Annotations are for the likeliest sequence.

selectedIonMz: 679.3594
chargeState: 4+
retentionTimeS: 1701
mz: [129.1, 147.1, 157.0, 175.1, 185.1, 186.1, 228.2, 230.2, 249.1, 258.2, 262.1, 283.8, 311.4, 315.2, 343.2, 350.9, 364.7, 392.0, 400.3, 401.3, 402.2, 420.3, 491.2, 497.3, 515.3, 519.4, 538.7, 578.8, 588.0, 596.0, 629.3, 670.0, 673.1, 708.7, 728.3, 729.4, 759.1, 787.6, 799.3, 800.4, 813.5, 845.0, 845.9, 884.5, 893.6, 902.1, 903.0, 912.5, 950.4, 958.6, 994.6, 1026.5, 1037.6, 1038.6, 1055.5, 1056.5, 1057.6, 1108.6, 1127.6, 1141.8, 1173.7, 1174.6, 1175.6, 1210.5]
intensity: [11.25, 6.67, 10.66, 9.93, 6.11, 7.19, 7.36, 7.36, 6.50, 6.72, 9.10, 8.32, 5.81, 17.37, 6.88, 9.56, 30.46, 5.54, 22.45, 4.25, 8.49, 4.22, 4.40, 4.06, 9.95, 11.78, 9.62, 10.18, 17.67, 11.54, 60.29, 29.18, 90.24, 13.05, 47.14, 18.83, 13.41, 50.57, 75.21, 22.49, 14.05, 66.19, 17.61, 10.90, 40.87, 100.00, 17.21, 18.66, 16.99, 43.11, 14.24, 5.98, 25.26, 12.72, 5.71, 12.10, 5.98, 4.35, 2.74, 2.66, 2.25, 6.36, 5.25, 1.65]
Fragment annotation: 129.1: a1 | 157.0: y1-18 | 175.1: y1 | 258.2: b4^2 | 262.1: y2 | 315.2: b5^2 | 364.7: b6^2 | 400.3: b7^2 | 402.2: b3 | 420.3: y4 | 497.3: b4-18 | 515.3: b4 | 519.4: y10^2 or y15-18^3 | 588.0: y11^2 | 629.3: b5 | 708.7: y13^2 | 728.3: b6 | 729.4: b6+i | 759.1: y14^2 | 787.6: y15^2 | 799.3: b7 | 800.4: b7+i | 845.0: y16^2 | 902.1: y17^2 | 912.5: b8 | 958.6: y18^2 | 1026.5: b9 | 1037.6: y10 | 1038.6: y10+i | 1174.6: y11 | 1175.6: y11+i
ID: RNMINVALNN[Deamidated]GTLQHPVKGVHTGSR
Confidence: 0.85
Close rivals: none close
Elemental formula: C114H192N40O35S | Theoretical neutral mass: 2713.4194 Da | Bond coverage: 15 of 24 | Measured neutral mass: 2713.408 Da | Residues the ladder does not order: R1-M3, L13-Q14, P16-H21, T22-G23

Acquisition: The peptides result from digestion with trypsin. Fragment spectra were generated by HCD and measured on Orbitrap Fusion. Fragment tolerance: 0.5 m/z.